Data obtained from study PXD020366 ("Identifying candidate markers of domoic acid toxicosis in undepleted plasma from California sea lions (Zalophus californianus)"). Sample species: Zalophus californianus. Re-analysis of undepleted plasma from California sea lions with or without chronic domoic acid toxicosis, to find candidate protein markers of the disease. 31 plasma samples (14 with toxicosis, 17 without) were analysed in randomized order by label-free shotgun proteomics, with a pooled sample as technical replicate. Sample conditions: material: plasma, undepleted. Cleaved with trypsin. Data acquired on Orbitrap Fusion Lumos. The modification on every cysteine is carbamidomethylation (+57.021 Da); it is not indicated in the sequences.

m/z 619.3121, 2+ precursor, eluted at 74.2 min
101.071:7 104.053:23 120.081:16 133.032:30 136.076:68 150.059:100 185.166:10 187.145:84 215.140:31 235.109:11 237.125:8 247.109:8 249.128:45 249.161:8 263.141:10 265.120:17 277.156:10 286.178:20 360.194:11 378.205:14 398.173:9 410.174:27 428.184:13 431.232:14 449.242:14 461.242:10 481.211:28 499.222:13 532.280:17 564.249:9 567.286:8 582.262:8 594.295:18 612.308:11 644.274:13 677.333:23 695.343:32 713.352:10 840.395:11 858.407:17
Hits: {"TIAYYTYLVM": "99%"}
Precursor mass error: -0.3 ppm; Matched intensity: 76%; Cleavages seen: 7 of 9; Source protein: Complement C3 (C3, A0A6J2C6Z1); Neutral mass: 1236.610 Da; Termini: one end was not made by the enzyme; Residues whose order the peaks leave open: T1-I2, Y7-L8
Annotated peaks:
150.059,y1
249.128,y2
215.140,b2
286.178,b3
449.242,b4
612.308,b5
713.352,b6
431.232,b4-18
594.295,b5-18
695.343,b6-18
858.407,b7-18
187.145,a2
235.109,internal-AY
237.125,internal-YT-28
247.109,internal-YT-18
249.161,internal-YL-28
265.120,internal-YT
277.156,internal-YL
360.194,internal-TYL-18
378.205,internal-TYL
398.173,internal-AYY
410.174,internal-YYT-18
428.184,internal-YYT
499.222,internal-AYYT
104.053,imm M
136.076,imm Y